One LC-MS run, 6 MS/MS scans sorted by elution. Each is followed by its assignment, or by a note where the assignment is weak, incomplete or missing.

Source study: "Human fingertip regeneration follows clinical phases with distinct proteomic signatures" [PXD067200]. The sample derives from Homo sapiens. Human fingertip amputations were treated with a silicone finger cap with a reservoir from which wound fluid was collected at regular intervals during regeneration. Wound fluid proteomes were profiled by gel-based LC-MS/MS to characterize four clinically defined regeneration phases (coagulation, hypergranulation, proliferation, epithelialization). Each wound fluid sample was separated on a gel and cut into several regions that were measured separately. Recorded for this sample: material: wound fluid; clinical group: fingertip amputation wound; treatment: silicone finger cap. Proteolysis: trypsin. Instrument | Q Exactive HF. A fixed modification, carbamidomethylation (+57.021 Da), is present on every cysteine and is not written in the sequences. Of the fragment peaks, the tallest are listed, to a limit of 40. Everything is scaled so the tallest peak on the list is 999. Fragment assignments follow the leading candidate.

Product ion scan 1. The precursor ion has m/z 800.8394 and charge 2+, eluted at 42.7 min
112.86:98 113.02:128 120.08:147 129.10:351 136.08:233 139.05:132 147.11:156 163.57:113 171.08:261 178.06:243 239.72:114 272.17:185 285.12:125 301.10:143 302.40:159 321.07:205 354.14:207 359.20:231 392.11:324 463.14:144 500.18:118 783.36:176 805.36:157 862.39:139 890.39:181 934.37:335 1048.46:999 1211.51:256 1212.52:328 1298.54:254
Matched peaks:
272.17 y2
359.20 y3
805.36 y7
862.39 y8
1048.46 y10
1211.51 y11
1298.54 y12
285.12 b4-H2O
136.08 immonium Y
1212.52 y11+i
Matches: {"GGSTSYGT(fo)GSETESPR": "30%"}

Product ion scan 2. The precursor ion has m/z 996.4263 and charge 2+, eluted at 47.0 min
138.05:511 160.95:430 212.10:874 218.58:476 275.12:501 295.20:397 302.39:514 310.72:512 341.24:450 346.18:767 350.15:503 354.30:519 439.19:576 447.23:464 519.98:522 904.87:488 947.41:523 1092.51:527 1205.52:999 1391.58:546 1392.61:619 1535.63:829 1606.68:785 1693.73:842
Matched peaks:
346.18 y3
447.23 y4
947.41 y10
1205.52 y13
1391.58 y14
1535.63 y16
1606.68 y17
1693.73 y18
212.10 b2
439.19 b5-H2O
Matches: {"NPSSAGSWNSGS(fo)SGPGSTGNR": "10%", "NPSSAGSWNSGSS(fo)GPGSTGNR": "10%", "NPSSAGSWNSGSSGPGS(fo)TGNR": "10%"}
The peaks do not settle the modification site.

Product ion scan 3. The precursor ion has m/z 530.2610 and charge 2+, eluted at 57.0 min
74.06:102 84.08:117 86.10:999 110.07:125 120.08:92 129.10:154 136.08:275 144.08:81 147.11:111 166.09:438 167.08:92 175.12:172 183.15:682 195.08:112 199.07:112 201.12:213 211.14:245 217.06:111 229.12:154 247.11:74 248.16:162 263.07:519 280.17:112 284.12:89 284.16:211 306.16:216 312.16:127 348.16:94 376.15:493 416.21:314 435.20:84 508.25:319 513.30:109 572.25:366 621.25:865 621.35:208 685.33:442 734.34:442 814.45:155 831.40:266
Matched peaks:
175.12 y1
306.16 y2
435.20 y3
831.40 y7
416.21 y7²⁺
229.12 b2
201.12 a2
86.10 immonium L/I
Matches: {"LS(fo)PLGEEMR": "65%", "(fo)-LSPLGEEMR": "25%"}
The peaks do not settle the modification site.
Source protein: Apolipoprotein A-I (APOA1, P02647)

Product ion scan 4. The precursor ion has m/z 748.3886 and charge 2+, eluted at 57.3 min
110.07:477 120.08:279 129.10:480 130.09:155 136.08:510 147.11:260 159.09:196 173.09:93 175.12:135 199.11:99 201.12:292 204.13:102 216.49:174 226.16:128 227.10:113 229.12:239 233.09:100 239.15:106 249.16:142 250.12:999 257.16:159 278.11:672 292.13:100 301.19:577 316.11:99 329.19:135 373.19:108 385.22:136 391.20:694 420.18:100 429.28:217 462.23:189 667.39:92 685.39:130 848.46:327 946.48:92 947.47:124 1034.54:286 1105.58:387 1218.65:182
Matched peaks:
147.11 y1
204.13 y2
301.19 y3
429.28 y4
685.39 y6
848.46 y7
1034.54 y8
1105.58 y9
1218.65 y10
278.11 b2
391.20 b3
462.23 b4
129.10 y1-H2O
130.09 y1-NH3
373.19 b3-H2O
250.12 a2
226.16 int(KP)
257.16 int(QK)
292.13 int(YQ)
385.22 int(QQK)
420.18 int(YQQ)
136.08 immonium Y
159.09 immonium W
Matches: {"NYLAWYQQKPGK": "99%"}
Bonds covered: 9 of 11 | Source protein: Immunoglobulin kappa variable 1-27 (IGKV1-27, A0A075B6S5)

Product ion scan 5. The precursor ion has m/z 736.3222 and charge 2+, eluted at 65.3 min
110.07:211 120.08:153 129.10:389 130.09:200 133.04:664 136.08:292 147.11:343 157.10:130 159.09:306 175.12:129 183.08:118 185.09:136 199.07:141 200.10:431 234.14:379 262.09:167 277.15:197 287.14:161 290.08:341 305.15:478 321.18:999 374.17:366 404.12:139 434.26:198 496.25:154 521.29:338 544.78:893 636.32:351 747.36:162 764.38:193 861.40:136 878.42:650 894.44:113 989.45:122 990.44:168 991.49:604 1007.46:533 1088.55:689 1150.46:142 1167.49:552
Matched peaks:
147.11 y1
234.14 y2
321.18 y3
434.26 y4
521.29 y5
636.32 y6
764.38 y7
878.42 y8
1007.46 y9
1167.49 y10
305.15 b2
129.10 y1-H2O
130.09 y1-NH3
747.36 y7-NH3
861.40 y8-NH3
989.45 y9-H2O
990.44 y9-NH3
1150.46 y10-NH3
287.14 b2-H2O
277.15 a2
262.09 int(CE-CO)
290.08 int(CE)
404.12 int(CEN)
133.04 immonium C(cam)
136.08 immonium Y
Matches: {"(fo)-YICENQDSISSK": "80%"}

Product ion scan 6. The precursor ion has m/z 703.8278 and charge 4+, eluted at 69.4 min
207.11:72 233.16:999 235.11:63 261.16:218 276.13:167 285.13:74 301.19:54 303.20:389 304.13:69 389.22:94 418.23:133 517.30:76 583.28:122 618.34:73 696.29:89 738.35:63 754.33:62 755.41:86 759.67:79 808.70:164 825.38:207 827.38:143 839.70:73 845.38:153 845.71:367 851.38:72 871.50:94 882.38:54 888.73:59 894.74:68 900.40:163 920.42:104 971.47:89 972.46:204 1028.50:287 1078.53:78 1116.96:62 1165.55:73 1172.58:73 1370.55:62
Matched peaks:
303.20 y3
418.23 y4
517.30 y5
618.34 y6
971.47 y9
1028.50 y10
1165.55 y11
583.28 y11²⁺
827.38 y16²⁺
920.42 y17²⁺
759.67 y20³⁺
808.70 y21³⁺
851.38 y22³⁺
900.40 y23³⁺
261.16 b2
389.22 b3
233.16 a2
276.13 int(FQ)
285.13 int(FH)
Matches: {"LFQFHFH(ox)WGSTNEHGSEHTVDGVK": "35%", "LFQFH(ox)FHWGSTNEHGSEHTVDGVK": "35%", "LFQFHFHW(ox)GSTNEHGSEHTVDGVK": "5%"}
The peaks do not settle the modification site.